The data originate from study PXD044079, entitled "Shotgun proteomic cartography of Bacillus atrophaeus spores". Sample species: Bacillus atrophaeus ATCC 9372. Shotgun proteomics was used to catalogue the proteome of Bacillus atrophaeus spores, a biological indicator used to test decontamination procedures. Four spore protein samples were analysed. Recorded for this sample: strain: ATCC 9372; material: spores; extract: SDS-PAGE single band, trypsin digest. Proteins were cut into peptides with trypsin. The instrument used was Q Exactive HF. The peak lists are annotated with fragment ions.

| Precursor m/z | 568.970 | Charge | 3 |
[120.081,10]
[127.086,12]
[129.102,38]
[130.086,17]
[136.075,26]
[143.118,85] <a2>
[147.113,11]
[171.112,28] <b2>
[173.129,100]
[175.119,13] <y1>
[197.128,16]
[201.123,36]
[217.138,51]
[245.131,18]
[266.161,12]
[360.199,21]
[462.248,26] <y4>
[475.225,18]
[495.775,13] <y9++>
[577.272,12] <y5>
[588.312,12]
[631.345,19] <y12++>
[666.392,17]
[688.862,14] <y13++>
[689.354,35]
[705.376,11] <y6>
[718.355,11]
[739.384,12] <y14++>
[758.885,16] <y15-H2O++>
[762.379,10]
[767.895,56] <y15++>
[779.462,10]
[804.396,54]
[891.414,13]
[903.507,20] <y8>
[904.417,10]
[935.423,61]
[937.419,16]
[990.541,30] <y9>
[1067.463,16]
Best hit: AVGTDGTLSVVKDVGMR [very high]
Modified residues: none
Calculated monoisotopic mass: 1703.8876 Da
Explained intensity: 35%
Cleavages seen: 10 of 16
Source protein: 33 kDa chaperonin (hslO, A0ABM5M3H8)
Stretches of unproven order: A1-V2, G6-L8, V14-M16